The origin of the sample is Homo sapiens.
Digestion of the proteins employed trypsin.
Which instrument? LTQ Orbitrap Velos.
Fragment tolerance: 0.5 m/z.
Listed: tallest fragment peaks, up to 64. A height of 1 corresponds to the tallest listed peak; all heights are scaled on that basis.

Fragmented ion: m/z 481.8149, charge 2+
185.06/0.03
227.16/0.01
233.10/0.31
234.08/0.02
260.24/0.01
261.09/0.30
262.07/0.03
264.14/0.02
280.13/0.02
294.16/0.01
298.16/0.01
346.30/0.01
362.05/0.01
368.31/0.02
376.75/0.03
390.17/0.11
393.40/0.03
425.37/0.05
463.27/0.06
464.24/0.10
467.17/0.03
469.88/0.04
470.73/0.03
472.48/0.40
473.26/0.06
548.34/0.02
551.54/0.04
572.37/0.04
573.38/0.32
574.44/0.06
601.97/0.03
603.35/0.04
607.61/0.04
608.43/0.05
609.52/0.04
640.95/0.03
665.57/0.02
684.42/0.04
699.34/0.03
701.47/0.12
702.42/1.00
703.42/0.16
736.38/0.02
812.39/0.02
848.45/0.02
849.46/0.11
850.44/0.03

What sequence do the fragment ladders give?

The uncharged mass of the precursor at m/z 481.8149 (2+) is 961.615 Da.

y-ion ladder, read starting at the C-terminus, from H2O plus a proton (19.018):
y2 264.14: +245.12 = possibly M + N
y(n) 573.38: +309.24 = an unread stretch
y(n) 702.42: +129.04 = E
y(n) 849.46: +147.04 = F
Mass difference, last y ion to MH+: 113.16 = L/I

b series from the N-terminal end, starting value H+ (1.007):
b2 261.09: +260.08 = possibly E + M, or F + L/I, or L/I + M(+15.99), or P + Y
b3 390.17: +129.08 = E
b(n) 699.34: +309.17 = an unread stretch
b(n) 812.39: +113.05 = L/I
Difference between MH+ less water and the last b ion: 132.22 = an unread stretch

Sequence with mass gaps: LFE(309.17 Da)L(132.22 Da). Mass does not tell L from I, so L stands for either.

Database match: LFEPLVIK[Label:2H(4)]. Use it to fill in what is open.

309.17 = PLV (calculated 309.205)
132.22 = K[Label:2H(4)] (calculated 132.120)
Total: 961.615 Da calculated, 961.615 Da from the precursor.

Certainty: 99%
Peak identities:
m/z 233.10: a2
m/z 261.09: b2
m/z 264.14: y2
m/z 390.17: b3
m/z 425.37: y7(2+)
m/z 472.48: precursor-H2O(2+)
m/z 572.37: a5
m/z 573.38: y5
m/z 574.44: y5 M+1
m/z 684.42: y6-H2O
m/z 699.34: b6
m/z 702.42: y6
m/z 703.42: y6 M+1
m/z 812.39: b7
m/z 849.46: y7
m/z 850.44: y7 M+1